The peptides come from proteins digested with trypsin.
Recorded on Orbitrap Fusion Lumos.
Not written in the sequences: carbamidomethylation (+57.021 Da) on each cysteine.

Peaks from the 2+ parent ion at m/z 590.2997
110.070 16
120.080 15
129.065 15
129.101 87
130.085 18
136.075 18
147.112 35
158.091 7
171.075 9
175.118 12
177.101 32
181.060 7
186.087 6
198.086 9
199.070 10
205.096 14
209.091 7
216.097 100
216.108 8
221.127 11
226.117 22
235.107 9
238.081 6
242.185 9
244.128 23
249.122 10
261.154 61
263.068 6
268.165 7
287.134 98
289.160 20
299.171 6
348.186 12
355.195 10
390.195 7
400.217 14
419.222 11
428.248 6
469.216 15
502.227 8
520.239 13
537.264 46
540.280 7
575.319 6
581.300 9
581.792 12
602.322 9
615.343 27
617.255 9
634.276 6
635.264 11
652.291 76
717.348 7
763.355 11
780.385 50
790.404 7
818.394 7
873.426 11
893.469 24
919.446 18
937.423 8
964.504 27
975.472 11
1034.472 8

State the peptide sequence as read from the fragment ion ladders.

Taking the precursor at m/z 590.2997 with its charge of 2+, we get a neutral mass of 1178.585 Da.

The y series goes from the C-terminus, and its starting value is water plus a proton (19.018):
y1 147.112: +128.094 = K
y2 261.154: +114.042 = N
y3 390.195: +129.041 = E
y4 537.264: +147.069 = F
y5 652.291: +115.027 = maybe D
y6 780.385: +128.094 = K
y7 893.469: +113.084 = L/I
y8 964.504: +71.035 = A
Last y -> MH+ (whole peptide): 215.09 = perhaps N + T, or Q + S (order unknown)

b series | from N-terminus | start H+ (1.007):
b2 216.097: +215.090 = perhaps N + T, or Q + S (order unknown)
b3 287.134: +71.037 = A
b4 400.217: +113.083 = L/I
b? 790.404: +390.187 = a stretch of undetermined residues
b? 919.446: +129.042 = E
Remaining mass between the last b ion and MH+ - H2O: 242.14 = perhaps E + L/I, or K + N (order unknown)

Result: [215.090]ALK[115.027]FENK, incomplete where a mass is shown. Mass does not tell L from I, so L stands for either.

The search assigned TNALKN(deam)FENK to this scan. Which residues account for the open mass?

TN weighs 215.091, for the gap of 215.090.
N(deam) weighs 115.027, for the gap of 115.027.
Whole peptide: calculated 1178.593 Da, measured 1178.585.

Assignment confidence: near certain, 98%
Identified fragments: 120.08: F immonium, 129.10: y1-18, 130.09: y1-17, 147.11: y1, 158.09: internal-NA-28, 186.09: internal-NA, 198.09: b2-18, 199.07: b2-17, 216.10: b2, 242.19: internal-LK, 244.13: y2-17, 261.15: y2, 287.13: b3, 299.17: internal-NAL, 390.20: y3, 400.22: b4, 428.25: internal-ALKN(deam), 520.24: y4-17, 537.26: y4, 581.30: prec-18^2+, 581.79: prec-17^2+, 634.28: y5-18, 635.26: y5-17, 652.29: y5, 763.36: y6-17, 780.39: y6, 790.40: b7, 893.47: y7, 919.45: b8, 964.50: y8